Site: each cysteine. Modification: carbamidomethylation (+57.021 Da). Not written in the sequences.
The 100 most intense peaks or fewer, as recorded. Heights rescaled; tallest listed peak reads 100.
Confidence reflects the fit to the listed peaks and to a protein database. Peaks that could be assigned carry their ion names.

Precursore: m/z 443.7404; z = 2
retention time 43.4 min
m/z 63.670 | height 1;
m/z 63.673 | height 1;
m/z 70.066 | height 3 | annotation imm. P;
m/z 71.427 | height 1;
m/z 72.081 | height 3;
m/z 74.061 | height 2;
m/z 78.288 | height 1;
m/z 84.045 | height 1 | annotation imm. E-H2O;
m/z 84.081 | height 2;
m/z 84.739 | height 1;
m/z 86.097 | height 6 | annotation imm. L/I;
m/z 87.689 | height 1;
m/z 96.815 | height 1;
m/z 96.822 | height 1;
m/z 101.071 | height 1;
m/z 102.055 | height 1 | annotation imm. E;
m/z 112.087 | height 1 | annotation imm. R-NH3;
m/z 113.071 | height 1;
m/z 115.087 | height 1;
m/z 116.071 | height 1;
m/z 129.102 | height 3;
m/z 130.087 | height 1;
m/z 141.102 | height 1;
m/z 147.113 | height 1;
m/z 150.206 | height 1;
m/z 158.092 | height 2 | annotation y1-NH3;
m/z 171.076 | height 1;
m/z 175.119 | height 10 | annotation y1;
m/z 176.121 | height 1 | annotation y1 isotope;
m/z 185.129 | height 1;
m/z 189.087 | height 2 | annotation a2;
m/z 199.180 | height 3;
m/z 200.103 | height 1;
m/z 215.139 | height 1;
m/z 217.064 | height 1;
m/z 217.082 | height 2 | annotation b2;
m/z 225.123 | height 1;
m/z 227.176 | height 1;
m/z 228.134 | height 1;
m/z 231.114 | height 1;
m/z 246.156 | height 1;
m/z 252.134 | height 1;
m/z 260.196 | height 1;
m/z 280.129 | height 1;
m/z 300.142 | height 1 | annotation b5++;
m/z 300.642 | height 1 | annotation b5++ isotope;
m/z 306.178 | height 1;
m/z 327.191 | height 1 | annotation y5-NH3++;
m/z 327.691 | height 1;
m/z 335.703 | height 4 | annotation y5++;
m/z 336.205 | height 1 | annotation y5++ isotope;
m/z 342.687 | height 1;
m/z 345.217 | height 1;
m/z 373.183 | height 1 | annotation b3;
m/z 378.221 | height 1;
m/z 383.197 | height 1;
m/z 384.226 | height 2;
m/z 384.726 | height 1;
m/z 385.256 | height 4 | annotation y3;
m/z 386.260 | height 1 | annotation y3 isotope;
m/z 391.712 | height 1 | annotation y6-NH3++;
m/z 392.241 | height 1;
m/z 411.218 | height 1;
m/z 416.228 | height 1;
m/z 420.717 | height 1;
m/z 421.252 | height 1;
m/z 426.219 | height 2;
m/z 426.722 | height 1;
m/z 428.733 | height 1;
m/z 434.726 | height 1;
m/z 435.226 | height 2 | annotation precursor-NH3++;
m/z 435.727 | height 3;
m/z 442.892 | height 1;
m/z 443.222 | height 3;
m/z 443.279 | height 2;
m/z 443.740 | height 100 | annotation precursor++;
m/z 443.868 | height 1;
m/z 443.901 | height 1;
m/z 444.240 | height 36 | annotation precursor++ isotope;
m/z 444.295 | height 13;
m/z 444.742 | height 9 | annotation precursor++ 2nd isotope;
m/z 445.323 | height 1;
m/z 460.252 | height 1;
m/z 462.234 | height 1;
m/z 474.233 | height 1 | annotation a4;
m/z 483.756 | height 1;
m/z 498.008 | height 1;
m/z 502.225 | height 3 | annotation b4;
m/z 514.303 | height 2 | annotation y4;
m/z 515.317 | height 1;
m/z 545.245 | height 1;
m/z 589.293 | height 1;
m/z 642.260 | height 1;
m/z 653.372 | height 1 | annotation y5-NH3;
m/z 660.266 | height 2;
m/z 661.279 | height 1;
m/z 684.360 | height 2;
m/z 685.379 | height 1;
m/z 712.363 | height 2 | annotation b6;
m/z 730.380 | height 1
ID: SEREPLR (confidence 0.90)
Modified residues: none; Chemical formula: C36H63N13O13; Calculated mass: 885.4668 Da; Error: -0.7 ppm

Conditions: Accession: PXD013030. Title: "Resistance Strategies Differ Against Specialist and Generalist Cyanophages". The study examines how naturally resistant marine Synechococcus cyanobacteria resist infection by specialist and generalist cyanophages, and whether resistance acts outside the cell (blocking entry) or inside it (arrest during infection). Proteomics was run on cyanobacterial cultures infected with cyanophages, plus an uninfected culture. Recorded for this sample: organism: Synechococcus; treatment: uninfected. The sample was digested using trypsin. The peptide ions were fragmented by HCD; the mass spectrometer was Q Exactive.